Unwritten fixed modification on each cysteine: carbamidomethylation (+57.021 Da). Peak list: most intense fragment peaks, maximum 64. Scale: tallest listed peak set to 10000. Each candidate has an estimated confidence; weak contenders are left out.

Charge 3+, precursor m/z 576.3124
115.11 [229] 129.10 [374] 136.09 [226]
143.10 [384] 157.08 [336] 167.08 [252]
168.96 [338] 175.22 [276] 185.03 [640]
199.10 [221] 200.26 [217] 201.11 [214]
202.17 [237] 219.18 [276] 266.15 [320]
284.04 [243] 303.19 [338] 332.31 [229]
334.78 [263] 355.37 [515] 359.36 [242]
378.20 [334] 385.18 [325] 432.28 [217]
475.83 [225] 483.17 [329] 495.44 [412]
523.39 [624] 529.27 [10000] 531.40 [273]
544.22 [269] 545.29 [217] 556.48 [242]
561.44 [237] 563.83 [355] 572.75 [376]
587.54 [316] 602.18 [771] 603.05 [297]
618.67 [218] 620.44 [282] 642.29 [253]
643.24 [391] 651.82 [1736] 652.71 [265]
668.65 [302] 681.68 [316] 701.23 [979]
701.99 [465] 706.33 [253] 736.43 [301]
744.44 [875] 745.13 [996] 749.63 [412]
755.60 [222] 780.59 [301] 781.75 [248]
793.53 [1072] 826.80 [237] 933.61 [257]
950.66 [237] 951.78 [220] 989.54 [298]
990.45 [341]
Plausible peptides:
#1 AAPSVVNVYASHVEKR - high
Mods: none; Elemental formula: C76H123N23O23; Monoisotopic mass: 1725.9162 Da; Precursor error: -0.5 ppm; Intensity explained: 48%; Protein's organism: Methylorubrum extorquens; Residues whose order the peaks leave open: V6-V8, Y9-H12
Explained peaks: {"529.27": "y14+++", "651.82": "y11++", "701.23": "y12++", "744.44": "y13++", "495.44": "y8++", "143.10": "b2", "303.19": "y2", "989.54": "y8", "175.22": "y1", "531.40": "y4", "115.11": "a2", "136.09": "imm(Y)", "432.28": "y3"}

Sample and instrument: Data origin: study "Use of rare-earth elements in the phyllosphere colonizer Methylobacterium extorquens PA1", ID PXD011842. Taxonomy: Methylorubrum extorquens PA1. Sample conditions: strain: PA1; material: bacterial cells. The digestion used trypsin. How were the spectra acquired? On Orbitrap Fusion, using HCD. MS2 resolution: low (0.5 m/z tolerance).